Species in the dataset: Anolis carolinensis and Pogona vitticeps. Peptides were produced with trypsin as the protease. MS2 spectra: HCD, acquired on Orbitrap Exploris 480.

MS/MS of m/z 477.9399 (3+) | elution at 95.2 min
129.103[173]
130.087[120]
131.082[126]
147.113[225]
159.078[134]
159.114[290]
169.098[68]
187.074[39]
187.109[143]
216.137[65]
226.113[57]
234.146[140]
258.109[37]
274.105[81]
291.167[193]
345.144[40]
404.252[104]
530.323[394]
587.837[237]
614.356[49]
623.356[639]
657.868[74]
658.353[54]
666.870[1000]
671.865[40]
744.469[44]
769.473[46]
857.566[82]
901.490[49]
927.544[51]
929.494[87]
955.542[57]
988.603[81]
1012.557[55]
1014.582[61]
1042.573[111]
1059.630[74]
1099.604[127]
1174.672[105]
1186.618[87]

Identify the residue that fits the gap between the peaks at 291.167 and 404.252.
Measured gap 113.085 versus residue mass 113.084: a match to leucine or isoleucine (L/I).

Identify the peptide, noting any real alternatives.
VSADAMLRALLGSK, 0.99

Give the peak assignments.
y1-H2O at 129.103, y1-NH3 at 130.087, internal-SA-CO at 131.082, y1 at 147.113, internal-SA at 159.078, a2 at 159.114, b2-H2O at 169.098, internal-AD at 187.074, b2 at 187.109, y2-H2O at 216.137, y2 at 234.146, internal-ADA at 258.109, internal-SAD at 274.105, y3 at 291.167, internal-SADA at 345.144, y4 at 404.252, y10(2+) at 530.323, y11(2+) at 587.837, y12-H2O(2+) at 614.356, y12(2+) at 623.356, y13-H2O(2+) at 657.868, y13-NH3(2+) at 658.353, y13(2+) at 666.870, y8 at 857.566, y9 at 988.603, y10 at 1059.630, y11 at 1174.672

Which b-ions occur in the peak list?
b2.